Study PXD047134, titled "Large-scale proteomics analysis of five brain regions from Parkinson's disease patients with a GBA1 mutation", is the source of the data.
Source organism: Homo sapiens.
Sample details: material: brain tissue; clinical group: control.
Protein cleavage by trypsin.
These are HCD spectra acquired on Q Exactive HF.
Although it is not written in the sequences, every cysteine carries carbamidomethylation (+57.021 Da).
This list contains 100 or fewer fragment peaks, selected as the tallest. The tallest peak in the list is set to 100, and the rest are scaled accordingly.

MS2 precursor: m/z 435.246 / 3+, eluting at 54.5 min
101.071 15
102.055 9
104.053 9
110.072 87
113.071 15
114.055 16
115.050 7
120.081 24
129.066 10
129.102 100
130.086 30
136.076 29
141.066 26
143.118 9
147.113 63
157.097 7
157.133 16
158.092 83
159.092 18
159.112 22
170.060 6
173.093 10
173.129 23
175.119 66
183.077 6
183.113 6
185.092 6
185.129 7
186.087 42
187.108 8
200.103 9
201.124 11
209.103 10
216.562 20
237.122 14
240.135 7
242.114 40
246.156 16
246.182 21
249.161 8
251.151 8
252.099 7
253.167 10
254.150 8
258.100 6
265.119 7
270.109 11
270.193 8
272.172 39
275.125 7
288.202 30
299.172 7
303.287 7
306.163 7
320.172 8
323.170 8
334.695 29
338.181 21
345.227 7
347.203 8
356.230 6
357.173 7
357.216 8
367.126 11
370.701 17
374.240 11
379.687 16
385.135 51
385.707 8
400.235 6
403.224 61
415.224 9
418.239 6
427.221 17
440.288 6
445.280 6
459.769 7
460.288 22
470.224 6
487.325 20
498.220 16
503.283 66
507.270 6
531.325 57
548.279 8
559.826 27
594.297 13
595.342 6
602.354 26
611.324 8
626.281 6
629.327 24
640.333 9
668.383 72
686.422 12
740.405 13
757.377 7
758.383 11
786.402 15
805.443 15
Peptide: NAISIHHALATR
Estimated probability: 0.99
PTMs: none
Calculated monoisotopic mass: 1302.7157 Da
Bond coverage: 10 of 11
Protein: PH and SEC7 domain-containing protein 1 (PSD, A5PKW4)
Location: 815-826
Organism: Homo sapiens
Precursor neutral mass: 1302.716 Da
Order taken from the database: A10-T11
Peak assignments:
110.07: imm H
158.09: a2
668.38: y6
175.12: y1
503.28: y9^2
403.22: y7^2
531.33: y5
186.09: b2
334.70: y6^2
559.83: y10^2
460.29: y4
338.18: int. SIH
805.44: y7
347.20: y3
320.17: int. SIH-H2O
299.17: b3
459.77: y8^2
595.34: y11^2